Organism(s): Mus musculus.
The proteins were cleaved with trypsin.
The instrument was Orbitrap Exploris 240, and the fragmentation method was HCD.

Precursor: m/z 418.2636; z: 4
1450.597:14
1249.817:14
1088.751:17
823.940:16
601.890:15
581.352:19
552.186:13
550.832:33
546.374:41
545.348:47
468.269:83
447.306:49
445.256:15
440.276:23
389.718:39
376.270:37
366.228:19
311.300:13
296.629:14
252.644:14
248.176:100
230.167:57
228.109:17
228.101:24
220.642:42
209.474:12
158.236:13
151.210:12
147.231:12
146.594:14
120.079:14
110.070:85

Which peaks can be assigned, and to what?
110.07 [immonium H] | 468.27 [b2+] | 230.17 [whole tag] | 447.31 [y2+] | 545.35 [y6++] | 376.27 [y1+] | 440.28 [a2+] | 581.35 [b3+] | 601.89 [y7++]

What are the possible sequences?
[TMT6plex]-THIK[TMT6plex]DVAAK[TMT6plex] - 0.98